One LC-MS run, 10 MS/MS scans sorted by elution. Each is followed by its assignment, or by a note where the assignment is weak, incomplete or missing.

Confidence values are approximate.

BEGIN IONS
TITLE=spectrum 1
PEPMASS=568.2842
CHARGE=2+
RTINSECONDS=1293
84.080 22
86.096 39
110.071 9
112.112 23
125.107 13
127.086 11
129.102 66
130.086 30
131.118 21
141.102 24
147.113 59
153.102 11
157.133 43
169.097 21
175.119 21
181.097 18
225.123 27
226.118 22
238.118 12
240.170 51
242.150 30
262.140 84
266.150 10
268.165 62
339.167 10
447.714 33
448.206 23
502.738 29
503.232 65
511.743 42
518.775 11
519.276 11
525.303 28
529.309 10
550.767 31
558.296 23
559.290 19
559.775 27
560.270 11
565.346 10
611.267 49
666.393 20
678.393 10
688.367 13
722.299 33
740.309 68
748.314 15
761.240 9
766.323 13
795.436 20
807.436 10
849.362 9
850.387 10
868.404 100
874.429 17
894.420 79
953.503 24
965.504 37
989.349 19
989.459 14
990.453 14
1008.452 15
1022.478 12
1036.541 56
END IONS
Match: no confident match

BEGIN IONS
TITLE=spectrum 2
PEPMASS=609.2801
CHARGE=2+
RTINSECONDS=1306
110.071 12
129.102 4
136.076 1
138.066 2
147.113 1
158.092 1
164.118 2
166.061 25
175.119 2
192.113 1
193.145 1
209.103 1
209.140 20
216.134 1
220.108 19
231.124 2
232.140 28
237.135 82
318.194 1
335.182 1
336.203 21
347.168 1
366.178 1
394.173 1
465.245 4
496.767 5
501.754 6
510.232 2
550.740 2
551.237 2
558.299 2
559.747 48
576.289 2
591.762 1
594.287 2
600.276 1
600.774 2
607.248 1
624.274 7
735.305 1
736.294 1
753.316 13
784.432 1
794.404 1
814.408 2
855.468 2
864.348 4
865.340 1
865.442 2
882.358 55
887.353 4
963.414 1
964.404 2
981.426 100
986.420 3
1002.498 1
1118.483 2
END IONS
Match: VHVEENYDGR
ID confidence: almost certain, 99%
Alternative assignments: none close
Mods: none
Chemical formula: C51H76N16O19
Calculated mass: 1216.5473 Da
Fragment matches:
110.071,immonium H
136.076,immonium Y
158.092,y(1)-NH3
175.119,y(1)
209.140,a(2)
232.140,y(2)
237.135,b(2)
318.194,b(3)-H2O
336.203,b(3)
347.168,y(3)
366.178,int. HVE
465.245,b(4)
510.232,y(4)
550.740,y(9)-H2O 2+
551.237,y(9)-NH3 2+
559.747,y(9) 2+
594.287,b(5)
600.276,parent-H2O 2+
600.774,parent-H2O 2+ isotope
607.248,y(5)-NH3
624.274,y(5)
735.305,y(6)-H2O
736.294,y(6)-NH3
753.316,y(6)
864.348,y(7)-H2O
865.340,y(7)-NH3
882.358,y(7)
963.414,y(8)-H2O
964.404,y(8)-NH3
981.426,y(8)
986.420,b(8)
1118.483,y(9)

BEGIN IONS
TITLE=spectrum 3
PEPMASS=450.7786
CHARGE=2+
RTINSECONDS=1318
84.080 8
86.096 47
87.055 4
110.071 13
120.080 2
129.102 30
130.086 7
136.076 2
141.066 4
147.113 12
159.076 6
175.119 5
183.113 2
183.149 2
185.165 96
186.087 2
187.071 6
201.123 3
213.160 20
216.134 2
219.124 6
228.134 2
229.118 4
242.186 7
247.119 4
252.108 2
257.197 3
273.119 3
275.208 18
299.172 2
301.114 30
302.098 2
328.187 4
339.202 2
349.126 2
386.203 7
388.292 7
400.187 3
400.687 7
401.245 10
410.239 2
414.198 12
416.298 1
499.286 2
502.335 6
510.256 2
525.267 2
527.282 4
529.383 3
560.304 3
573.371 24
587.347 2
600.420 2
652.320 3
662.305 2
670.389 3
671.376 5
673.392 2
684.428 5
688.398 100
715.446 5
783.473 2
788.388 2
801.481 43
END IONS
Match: VLDANIKK
ID confidence: about even, 50%
Alternative assignments: VLDANLKK, about even, 50%
Mass alone cannot separate the I and L versions.
Fragment matches, assuming the first:
84.080,immonium K-NH3
86.096,immonium L/I
87.055,immonium N
129.102,y(1)-H2O
130.086,y(1)-NH3
147.113,y(1)
159.076,int. DA-CO
185.165,a(2)
186.087,int. AN
187.071,int. DA
201.123,int. LD-CO
213.160,b(2)
228.134,int. NI
229.118,int. LD
242.186,int. IK
257.197,y(2)-H2O
275.208,y(2)
299.172,int. ANI
301.114,int. DAN
328.187,b(3)
388.292,y(3)
401.245,y(7) 2+
414.198,int. LDAN
502.335,y(4)
573.371,y(5)
670.389,y(6)-H2O
671.376,y(6)-NH3
688.398,y(6)
783.473,y(7)-H2O
801.481,y(7)

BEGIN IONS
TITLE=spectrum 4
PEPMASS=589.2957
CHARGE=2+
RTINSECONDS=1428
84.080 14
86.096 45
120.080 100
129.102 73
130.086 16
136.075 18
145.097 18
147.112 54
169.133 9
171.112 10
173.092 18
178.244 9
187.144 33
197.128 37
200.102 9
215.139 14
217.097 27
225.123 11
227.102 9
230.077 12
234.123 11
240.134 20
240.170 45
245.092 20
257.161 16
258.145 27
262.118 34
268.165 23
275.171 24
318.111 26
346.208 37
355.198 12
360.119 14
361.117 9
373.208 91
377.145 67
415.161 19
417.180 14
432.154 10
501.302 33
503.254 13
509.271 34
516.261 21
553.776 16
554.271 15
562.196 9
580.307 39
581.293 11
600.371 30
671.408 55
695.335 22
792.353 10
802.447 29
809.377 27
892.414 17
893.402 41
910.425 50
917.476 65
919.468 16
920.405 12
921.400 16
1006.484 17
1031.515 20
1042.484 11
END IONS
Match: ATIT(-18.01)NDAYAQK
ID confidence: less likely, 35%
Alternative assignments: AT(-18.01)ITNDAYAQK, less likely, 20%
Same sequence; the site is what is uncertain.
Fragment matches, assuming the first:
84.080,immonium K-NH3
86.096,immonium L/I
129.102,y(1)-H2O
130.086,y(1)-NH3
136.075,immonium Y
145.097,a(2)
147.112,y(1)
173.092,b(2)
257.161,y(2)-H2O
258.145,y(2)-NH3
268.165,b(3)-H2O
275.171,y(2)
346.208,y(3)
503.254,y(9) 2+
509.271,y(4)
553.776,y(10) 2+
580.307,y(5)
695.335,y(6)
792.353,y(7)-NH3
809.377,y(7)
892.414,y(8)

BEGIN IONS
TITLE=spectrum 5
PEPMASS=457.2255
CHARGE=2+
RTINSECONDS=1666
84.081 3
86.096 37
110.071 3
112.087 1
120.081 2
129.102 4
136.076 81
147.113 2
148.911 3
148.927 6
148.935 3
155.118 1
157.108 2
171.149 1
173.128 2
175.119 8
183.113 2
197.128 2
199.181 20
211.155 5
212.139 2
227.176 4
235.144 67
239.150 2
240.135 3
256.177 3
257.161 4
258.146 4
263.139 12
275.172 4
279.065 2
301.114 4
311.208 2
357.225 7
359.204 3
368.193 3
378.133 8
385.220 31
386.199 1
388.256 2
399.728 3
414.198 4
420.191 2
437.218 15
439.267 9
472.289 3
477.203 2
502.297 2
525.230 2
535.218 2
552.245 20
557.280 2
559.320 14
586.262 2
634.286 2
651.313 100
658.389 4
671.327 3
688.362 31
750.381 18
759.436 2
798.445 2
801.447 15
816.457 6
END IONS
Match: YVVDM(+31.99)VR
ID confidence: highly likely, 90%
Alternative assignments: none close
Mods: dioxidation on M5
Chemical formula: C39H64N10O13S
Calculated mass: 912.4375 Da
Fragment matches:
112.087,immonium R-NH3
136.076,immonium Y
157.108,y(1)-H2O
175.119,y(1)
235.144,a(2)
256.177,y(2)-H2O
257.161,y(2)-NH3
263.139,b(2)
279.065,int. DM(+31.99)
378.133,int. VDM(+31.99)
420.191,y(3)-NH3
437.218,y(3)
477.203,int. VVDM(+31.99)
535.218,y(4)-NH3
552.245,y(4)
634.286,y(5)-NH3
651.313,y(5)
750.381,y(6)

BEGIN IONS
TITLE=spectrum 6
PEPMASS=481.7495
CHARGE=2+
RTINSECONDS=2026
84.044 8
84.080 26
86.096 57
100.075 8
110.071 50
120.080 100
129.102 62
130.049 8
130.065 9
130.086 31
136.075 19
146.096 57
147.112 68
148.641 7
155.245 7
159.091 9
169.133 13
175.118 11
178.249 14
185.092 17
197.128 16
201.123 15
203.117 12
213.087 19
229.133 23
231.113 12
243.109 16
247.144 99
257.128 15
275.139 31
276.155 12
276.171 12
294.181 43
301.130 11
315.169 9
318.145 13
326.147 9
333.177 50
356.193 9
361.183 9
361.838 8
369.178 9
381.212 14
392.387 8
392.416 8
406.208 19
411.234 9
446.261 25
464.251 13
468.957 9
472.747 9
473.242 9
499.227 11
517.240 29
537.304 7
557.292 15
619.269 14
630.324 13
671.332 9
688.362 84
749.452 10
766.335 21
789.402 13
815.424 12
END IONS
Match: (+26.02)-FTNQIGEK
ID confidence: more likely than not, 75%
Alternative assignments: none close
Fragment matches:
84.044,immonium E-H2O
84.080,immonium K-NH3
86.096,immonium L/I
120.080,immonium F
129.102,y(1)-H2O
130.086,y(1)-NH3
146.096,a(1)
147.112,y(1)
243.109,int. NQ
247.144,a(2)
257.128,b(2)-H2O
275.139,b(2)
276.155,y(2)
315.169,y(3)-H2O
333.177,y(3)
356.193,int. NQI
361.183,a(3)
446.261,y(4)
472.747,parent-H2O 2+
473.242,parent-NH3 2+
499.227,b(4)-H2O
517.240,b(4)
557.292,y(5)-NH3
630.324,b(5)
671.332,y(6)-NH3
688.362,y(6)

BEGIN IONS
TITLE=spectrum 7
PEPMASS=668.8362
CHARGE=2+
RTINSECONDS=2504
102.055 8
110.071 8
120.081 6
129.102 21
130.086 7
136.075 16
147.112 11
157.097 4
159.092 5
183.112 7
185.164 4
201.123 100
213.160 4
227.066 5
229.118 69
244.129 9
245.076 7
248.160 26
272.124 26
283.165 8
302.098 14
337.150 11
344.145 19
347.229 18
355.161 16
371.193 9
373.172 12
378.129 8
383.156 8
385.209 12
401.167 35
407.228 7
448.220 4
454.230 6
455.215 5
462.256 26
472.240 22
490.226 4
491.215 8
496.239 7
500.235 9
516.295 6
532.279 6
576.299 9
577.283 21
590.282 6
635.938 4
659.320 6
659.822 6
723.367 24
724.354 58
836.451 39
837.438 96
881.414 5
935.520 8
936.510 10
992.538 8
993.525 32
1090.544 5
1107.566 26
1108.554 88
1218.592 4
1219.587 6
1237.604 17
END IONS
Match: VEDGVLFN(+0.98)DVTK
ID confidence: almost certain, 98%
Alternative assignments: none close
Mods: deamidation on N8
Chemical formula: C59H93N13O22
Calculated mass: 1335.6558 Da
Fragment matches:
102.055,immonium E
120.081,immonium F
129.102,y(1)-H2O
130.086,y(1)-NH3
147.112,y(1)
157.097,int. GV
185.164,int. VL-CO
201.123,a(2)
213.160,int. VL
227.066,int. ED-H2O
229.118,b(2)
245.076,int. ED
248.160,y(2)
272.124,int. DGV
302.098,int. EDG
344.145,b(3)
347.229,y(3)
373.172,a(4)
378.129,int. FN(+0.98)D
383.156,b(4)-H2O
385.209,int. DGVL
401.167,b(4)
462.256,y(4)
472.240,a(5)
491.215,int. LFN(+0.98)D
500.235,b(5)
577.283,y(5)
724.354,y(6)
837.438,y(7)
936.510,y(8)
993.525,y(9)
1090.544,y(10)-H2O
1108.554,y(10)
1219.587,y(11)-H2O
1237.604,y(11)

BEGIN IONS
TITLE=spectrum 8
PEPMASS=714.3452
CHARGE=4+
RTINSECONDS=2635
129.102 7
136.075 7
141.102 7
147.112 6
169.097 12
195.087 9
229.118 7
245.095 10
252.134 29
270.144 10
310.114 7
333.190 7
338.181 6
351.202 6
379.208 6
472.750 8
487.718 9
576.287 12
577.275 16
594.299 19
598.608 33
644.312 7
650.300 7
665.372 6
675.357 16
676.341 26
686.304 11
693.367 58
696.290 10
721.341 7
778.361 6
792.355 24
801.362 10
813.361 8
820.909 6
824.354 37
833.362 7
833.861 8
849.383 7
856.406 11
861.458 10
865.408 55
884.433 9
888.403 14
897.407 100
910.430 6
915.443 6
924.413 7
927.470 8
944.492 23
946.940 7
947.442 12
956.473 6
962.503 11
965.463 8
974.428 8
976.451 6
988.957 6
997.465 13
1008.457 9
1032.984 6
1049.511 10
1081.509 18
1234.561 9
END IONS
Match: unassigned

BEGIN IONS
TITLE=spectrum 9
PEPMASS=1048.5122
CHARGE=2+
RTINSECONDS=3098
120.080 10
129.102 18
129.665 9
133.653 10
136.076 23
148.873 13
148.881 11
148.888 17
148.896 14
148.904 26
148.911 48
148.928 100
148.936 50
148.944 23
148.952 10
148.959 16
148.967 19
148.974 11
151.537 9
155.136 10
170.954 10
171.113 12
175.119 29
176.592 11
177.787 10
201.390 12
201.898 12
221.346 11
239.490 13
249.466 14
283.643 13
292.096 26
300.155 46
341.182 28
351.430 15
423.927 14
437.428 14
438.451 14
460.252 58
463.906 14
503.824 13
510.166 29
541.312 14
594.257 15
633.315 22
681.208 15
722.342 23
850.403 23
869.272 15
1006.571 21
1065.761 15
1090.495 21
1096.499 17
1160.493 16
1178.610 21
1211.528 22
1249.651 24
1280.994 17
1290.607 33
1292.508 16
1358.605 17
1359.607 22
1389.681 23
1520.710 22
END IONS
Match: GLEIYMVSLDENVHFW(+15.99)K
ID confidence: less likely, 30%
Alternative assignments: GLEIYMVSLDENVH(+15.99)FWK, less likely, 5%
Same sequence; the site is what is uncertain.
Fragment matches, assuming the first:
120.080,immonium F
129.102,y(1)-H2O
136.076,immonium Y
171.113,b(2)
300.155,b(3)
633.315,y(4)
1090.495,y(8)
1290.607,y(10)
1389.681,y(11)
1520.710,y(12)

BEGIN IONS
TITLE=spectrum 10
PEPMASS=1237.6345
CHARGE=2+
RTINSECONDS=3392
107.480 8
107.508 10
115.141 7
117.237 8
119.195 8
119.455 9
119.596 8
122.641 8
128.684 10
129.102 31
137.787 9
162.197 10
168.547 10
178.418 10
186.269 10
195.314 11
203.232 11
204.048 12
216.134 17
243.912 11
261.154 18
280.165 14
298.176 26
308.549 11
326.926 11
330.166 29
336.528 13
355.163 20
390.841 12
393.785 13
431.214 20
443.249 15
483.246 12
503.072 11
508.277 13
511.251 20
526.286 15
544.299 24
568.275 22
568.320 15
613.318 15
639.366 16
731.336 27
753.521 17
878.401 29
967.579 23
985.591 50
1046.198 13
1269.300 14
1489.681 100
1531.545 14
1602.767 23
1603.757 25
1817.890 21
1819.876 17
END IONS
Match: LTTIDLSKLPE(+14.02)LEEFYGSYNK
ID confidence: less likely, 15%
Alternative assignments: LTTIDLSKLPELE(+14.02)EFYGSYNK, less likely, 15%; LTTIDLSKLPELEE(+14.02)FYGSYNK, less likely, 15%
Same sequence; the site is what is uncertain.
Fragment matches, assuming the first:
129.102,y(1)-H2O
216.134,int. SK
261.154,y(2)
298.176,b(3)-H2O
330.166,int. TID
431.214,int. TTID
443.249,int. TIDL
483.246,int. PE(+14.02)LE
511.251,y(4)
526.286,b(5)-H2O
544.299,b(5)
568.275,y(5)
639.366,b(6)-H2O
731.336,y(6)
878.401,y(7)
967.579,b(9)-H2O
985.591,b(9)
1489.681,y(12)
1602.767,y(13)
1603.757,y(13) isotope
1817.890,y(15)

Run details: Source organism: Prevotella intermedia ATCC 25611 = DSM 20706. Recorded for this sample: strain: ATCC 25611. Proteins were proteolysed with trypsin. Acquired on Orbitrap Fusion Lumos.